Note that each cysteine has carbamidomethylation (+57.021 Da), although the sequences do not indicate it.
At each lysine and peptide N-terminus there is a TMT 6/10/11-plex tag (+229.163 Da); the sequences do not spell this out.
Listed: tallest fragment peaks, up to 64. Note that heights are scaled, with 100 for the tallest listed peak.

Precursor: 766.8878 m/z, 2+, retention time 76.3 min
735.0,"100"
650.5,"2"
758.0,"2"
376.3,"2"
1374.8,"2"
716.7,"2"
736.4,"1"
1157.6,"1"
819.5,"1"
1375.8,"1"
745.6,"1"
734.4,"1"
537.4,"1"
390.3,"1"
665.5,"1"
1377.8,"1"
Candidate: CFLM[Oxidation]ACEK
Match probability: 90%
Mods: oxidation on M4
Matched intensity: 6%
Protein: Cytochrome c oxidase assembly factor 7 (COA7, Q96BR5)
Stretches of unproven order: M4-A5, C6-E7
Matched peaks: b_1 (390.3), b_2 (537.4), b_3 (650.5), y_3 (665.5), b_7 (1157.6)

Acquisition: In terms of species, the sample is from Homo sapiens. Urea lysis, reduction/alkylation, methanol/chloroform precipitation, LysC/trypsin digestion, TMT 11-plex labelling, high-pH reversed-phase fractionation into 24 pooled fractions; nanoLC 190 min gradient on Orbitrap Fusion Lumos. Sample details: run type: fraction series; strain: Jurkat; material: cells; health: T-cell acute lymphoblastic leukemia cell line; time: 4 hours; tmt channels: vehicle (DMSO) x3, ALV1 1 µM, ALV2 1 µM; fraction: 18. Proteolytic enzyme: trypsin. Instrument: Orbitrap Fusion Lumos, CID. Fragment masses are of low resolution, good to about 0.5 m/z.